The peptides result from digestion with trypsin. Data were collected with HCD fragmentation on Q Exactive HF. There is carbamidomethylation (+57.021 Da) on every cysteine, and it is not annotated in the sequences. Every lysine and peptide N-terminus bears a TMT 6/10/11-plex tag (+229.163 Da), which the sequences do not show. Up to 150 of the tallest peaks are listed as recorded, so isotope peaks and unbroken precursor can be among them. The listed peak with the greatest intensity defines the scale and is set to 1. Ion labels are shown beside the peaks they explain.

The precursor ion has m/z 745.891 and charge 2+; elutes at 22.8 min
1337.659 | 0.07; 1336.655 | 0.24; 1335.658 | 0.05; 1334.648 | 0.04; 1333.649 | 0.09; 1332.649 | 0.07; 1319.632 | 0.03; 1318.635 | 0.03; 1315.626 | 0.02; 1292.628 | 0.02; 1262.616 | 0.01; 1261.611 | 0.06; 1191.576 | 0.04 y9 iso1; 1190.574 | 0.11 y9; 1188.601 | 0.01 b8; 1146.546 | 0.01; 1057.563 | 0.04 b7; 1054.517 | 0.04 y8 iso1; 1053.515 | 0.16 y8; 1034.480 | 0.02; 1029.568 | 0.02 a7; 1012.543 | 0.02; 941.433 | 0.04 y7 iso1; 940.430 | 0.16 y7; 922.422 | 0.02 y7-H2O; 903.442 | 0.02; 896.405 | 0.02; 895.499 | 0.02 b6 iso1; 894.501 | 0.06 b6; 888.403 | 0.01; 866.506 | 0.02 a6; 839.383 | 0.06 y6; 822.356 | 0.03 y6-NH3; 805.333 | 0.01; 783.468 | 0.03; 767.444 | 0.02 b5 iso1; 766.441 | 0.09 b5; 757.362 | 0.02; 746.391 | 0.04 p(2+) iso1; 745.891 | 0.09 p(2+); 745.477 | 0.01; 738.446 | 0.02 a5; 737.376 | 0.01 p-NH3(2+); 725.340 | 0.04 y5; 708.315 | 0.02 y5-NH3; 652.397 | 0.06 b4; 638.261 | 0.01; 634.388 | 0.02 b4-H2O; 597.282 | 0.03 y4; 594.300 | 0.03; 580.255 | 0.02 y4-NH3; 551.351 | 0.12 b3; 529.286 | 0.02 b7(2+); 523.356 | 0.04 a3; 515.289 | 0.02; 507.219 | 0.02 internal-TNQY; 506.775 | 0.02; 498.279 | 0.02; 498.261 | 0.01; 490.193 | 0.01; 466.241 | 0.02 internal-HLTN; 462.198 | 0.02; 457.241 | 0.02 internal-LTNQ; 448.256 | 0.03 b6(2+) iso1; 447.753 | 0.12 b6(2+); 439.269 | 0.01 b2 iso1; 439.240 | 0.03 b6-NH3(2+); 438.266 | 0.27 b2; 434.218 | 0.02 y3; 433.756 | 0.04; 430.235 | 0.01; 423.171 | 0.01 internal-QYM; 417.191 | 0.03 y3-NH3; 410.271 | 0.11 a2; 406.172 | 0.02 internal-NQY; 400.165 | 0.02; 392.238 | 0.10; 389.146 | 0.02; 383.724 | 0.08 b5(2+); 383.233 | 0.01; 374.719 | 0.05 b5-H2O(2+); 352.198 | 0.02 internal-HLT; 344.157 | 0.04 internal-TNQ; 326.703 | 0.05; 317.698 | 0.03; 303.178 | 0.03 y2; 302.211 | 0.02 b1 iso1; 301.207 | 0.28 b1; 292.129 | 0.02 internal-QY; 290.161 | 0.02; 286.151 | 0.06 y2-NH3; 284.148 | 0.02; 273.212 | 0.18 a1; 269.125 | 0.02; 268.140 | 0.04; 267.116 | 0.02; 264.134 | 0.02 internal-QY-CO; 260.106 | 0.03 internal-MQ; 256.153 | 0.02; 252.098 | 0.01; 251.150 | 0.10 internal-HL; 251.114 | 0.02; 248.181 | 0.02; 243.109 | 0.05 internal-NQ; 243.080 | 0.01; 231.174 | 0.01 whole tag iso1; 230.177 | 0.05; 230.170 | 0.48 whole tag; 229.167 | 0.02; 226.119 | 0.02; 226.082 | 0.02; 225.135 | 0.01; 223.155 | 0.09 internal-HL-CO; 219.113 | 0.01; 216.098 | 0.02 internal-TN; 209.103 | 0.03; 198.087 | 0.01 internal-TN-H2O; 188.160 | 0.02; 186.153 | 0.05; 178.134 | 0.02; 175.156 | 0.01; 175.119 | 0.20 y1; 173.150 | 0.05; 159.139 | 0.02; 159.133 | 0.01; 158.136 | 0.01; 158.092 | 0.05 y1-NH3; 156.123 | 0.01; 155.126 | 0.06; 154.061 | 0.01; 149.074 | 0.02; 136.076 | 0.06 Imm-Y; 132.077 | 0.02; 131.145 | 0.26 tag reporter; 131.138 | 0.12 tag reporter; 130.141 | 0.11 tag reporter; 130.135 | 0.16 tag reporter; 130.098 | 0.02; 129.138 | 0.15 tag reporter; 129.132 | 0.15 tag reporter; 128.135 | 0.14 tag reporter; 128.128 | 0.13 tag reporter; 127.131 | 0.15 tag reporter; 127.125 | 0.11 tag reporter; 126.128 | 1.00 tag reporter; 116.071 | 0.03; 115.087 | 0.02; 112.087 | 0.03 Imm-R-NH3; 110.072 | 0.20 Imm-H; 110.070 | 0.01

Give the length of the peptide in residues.
Number of residues: 10.

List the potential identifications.
AHLTNQYMQR 0.99

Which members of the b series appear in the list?
b1, b2, b3, b4, b5, b6, b7 and b8.

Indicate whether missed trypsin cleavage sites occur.
None were missed.

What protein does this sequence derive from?
Polyadenylate-binding protein 1 (PABPC1, P11940), residues 376 to 385; it is shared, with other genes numbering 1.

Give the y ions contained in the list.
y1, y2, y3, y4, y5, y6, y7, y8 and y9.